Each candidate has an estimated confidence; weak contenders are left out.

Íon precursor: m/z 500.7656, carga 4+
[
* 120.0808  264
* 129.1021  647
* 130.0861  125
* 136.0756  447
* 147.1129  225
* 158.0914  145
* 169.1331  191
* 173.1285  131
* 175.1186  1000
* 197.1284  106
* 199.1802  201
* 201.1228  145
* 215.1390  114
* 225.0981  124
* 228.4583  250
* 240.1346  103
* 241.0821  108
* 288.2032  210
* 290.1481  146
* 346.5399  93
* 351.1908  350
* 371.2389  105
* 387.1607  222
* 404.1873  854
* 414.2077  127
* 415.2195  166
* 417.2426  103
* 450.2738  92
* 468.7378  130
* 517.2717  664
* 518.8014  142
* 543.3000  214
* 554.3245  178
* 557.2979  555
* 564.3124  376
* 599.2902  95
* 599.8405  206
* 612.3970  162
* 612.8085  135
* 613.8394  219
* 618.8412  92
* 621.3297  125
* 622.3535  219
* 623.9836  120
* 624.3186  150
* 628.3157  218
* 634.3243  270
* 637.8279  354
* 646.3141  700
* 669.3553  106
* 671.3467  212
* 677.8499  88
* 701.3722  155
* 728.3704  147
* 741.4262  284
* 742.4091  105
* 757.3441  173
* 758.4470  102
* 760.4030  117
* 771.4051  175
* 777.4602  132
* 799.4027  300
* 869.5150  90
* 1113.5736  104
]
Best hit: ITRLQEKEDLQELNDR [secure, 99%]
PTMs: none | Molecular formula: C83H142N26O31 | Precursor mass error: -0.1 ppm | Measured neutral mass: 1999.033 Da
What each peak is:
- y1, 175.1186
- y2, 290.1481
- y3, 404.1873
- y4, 517.2717
- y5, 646.3141
- b2, 215.1390
- b3, 371.2389
- b6, 741.4262
- b7, 869.5150
- b9^2, 557.2979
- b10^2, 613.8394
- y1-17, 158.0914
- y3-17, 387.1607
- y6-17, 757.3441
- b2-18, 197.1284
- b11-17^2, 669.3553

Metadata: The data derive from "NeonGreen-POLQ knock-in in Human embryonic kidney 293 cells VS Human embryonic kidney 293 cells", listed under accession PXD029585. Taxonomy: Homo sapiens. Recorded for this sample: strain: HEK-293T; material: nuclear extract; extract: mNeonGreen-Trap immunoprecipitation. Peptides were produced with trypsin as the protease. Setup: Orbitrap Exploris 480, HCD.